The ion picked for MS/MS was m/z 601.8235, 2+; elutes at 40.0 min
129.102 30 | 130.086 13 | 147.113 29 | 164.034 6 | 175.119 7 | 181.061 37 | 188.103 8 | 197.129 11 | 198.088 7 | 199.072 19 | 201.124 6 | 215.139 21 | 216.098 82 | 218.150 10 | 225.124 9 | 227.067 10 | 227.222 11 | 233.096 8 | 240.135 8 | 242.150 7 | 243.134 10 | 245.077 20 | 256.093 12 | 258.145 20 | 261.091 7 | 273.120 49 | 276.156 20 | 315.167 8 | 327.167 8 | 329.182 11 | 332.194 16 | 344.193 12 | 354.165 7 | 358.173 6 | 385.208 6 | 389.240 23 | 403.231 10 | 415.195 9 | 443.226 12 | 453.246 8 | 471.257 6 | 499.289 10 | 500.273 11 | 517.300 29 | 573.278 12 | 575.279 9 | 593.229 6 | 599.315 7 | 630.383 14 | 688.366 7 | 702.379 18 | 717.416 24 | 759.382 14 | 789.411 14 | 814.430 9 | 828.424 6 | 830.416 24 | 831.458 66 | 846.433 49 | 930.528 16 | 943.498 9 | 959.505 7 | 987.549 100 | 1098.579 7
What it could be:
1. SQGVNSIQIEK (very strong, 99%)
PTMs: none
Precursor error: +1.8 ppm
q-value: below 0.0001
Observed mass: 1201.632 Da
Assignments:
  147.113 y1
  276.156 y2
  389.240 y3
  517.300 y4
  630.383 y5
  717.416 y6
  831.458 y7
  930.528 y8
  987.549 y9
  216.098 b2
  273.120 b3
  129.102 y1-H2O
  130.086 y1-NH3
  258.145 y2-H2O
  499.289 y4-H2O
  500.273 y4-NH3
  814.430 y7-NH3
  1098.579 y10-NH3
  198.088 b2-H2O
  199.072 b2-NH3
  256.093 b3-NH3
  188.103 a2
  201.124 int SI
  215.139 int IE-CO
  225.124 int IE-H2O
  242.150 int IQ
  243.134 int IE
  315.167 int NSI
  329.182 int SIQ
  358.173 int GVNS
  443.226 int NSIQ

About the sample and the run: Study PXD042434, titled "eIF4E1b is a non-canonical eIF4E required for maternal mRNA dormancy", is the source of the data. Sample species: Danio rerio. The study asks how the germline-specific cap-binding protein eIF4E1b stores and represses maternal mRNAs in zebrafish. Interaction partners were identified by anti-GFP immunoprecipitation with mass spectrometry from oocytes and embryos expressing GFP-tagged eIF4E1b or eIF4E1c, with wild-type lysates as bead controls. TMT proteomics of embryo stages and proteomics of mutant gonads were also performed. The protease here was trypsin. How were the ions fragmented? By HCD.